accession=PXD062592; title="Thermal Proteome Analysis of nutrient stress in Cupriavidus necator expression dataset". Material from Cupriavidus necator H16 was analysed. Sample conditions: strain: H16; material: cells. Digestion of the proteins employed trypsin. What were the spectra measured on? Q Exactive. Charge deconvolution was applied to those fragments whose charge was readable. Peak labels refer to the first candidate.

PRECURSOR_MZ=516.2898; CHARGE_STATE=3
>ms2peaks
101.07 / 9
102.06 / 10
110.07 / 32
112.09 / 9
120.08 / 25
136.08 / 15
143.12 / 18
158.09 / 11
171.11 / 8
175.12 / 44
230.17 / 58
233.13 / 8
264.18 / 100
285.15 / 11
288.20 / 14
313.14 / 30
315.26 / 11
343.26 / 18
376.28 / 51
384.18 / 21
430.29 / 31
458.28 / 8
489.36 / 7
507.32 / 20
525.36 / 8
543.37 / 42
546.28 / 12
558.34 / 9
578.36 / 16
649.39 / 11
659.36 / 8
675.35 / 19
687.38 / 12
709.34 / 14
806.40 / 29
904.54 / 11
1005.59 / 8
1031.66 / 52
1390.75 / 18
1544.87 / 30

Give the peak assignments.
- 175.12: y1+ +R
- 546.28: y4+ +AHY
- 709.34: y5+ +Y
- 806.40: y6+ +P
- 343.26: b1+ +(tmt)-I
- 430.29: b2+ +S
- 543.37: b3+ +L
- 158.09: y1-NH3+
- 525.36: b3-H2O+
- 315.26: a1+
- 110.07: immonium H
- 112.09: immonium R-NH3
- 136.08: immonium Y
- 230.17: cleaved tag

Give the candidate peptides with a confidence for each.
(tmt)-ISLPTPYAHYR
Reliability: 0.99
Runners-up: none in contention

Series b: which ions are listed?
b1, b2 and b3.